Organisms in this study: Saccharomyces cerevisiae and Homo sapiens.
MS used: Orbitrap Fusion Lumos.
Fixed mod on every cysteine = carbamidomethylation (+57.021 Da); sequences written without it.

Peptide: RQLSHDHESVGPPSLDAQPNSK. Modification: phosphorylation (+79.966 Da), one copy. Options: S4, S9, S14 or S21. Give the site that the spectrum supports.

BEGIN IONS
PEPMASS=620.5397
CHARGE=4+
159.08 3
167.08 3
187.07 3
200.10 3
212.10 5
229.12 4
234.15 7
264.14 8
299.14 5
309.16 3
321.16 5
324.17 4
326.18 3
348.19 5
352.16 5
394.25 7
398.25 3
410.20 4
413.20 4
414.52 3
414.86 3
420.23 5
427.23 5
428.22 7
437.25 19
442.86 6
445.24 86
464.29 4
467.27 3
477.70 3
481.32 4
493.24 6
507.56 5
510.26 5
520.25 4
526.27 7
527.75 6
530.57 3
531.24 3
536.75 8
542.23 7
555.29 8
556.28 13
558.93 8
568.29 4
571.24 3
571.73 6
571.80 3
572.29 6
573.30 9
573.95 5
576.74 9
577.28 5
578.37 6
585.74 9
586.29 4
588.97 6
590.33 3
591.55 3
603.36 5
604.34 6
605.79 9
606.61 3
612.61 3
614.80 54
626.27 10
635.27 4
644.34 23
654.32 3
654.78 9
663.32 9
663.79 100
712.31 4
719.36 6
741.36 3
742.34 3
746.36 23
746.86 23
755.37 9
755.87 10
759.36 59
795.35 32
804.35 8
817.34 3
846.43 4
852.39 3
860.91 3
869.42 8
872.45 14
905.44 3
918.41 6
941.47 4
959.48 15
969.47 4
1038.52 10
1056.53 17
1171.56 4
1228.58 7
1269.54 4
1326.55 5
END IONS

The modified site is S4, giving RQLS(+79.97)HDHESVGPPSLDAQPNSK. Take b7++ at 477.70, b8++ at 542.23 and b6 at 817.34: this evidence fits S4 and not S9. Supporting ion data: b11++ at 663.79, y9 at 959.48 and y10 at 1056.53. Fit: S4, not S14. Fits S4, not S21: y4 at 445.24, b11++ at 663.79 and y7 at 759.36.

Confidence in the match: almost certain, 99%
What each peak is: int. DA-CO = 159.08 | int. DA = 187.07 | int. AQ = 200.10 | int. PN = 212.10 | int. LD = 229.12 | y2 = 234.15 | int. PNS = 299.14 | y3 = 348.19 | b3 = 398.25 | int. PSLD = 413.20 | y4-H2O = 427.23 | y4-NH3 = 428.22 | b11+++ = 442.86 | y4 = 445.24 | b4-H3PO4 = 467.27 | b7++ = 477.70 | b8-H3PO4++ = 493.24 | b13+++ = 507.56 | int. PPSLD = 510.26 | b9-H3PO4++ = 536.75 | b8++ = 542.23 | y5-H2O = 555.29 | y5-NH3 = 556.28 | y11-H2O++ = 568.29 | y5 = 573.30 | b9-H2O++ = 576.74 | b9++ = 585.74 | b10-H3PO4++ = 586.29 | b16+++ = 612.61 | b11-H3PO4++ = 614.80 | b10-H2O++ = 626.27 | b10++ = 635.27 | y6 = 644.34 | b11-H2O++ = 654.78 | b12-H3PO4++ = 663.32 | b11++ = 663.79 | b12++ = 712.31 | b6-H3PO4 = 719.36 | y7-H2O = 741.36 | y7-NH3 = 742.34 | b14-H3PO4++ = 755.37 | b14-H3PO4++ iso1 = 755.87 | y7 = 759.36 | b14-H2O++ = 795.35 | b14++ = 804.35 | b6 = 817.34 | b16-H3PO4++ = 869.42 | y8 = 872.45 | b16++ = 918.41 | y9-H2O = 941.47 | y9 = 959.48 | y10-H2O = 1038.52 | y10 = 1056.53 | b10-H3PO4 = 1171.56 | b11-H3PO4 = 1228.58 | b10 = 1269.54 | b11 = 1326.55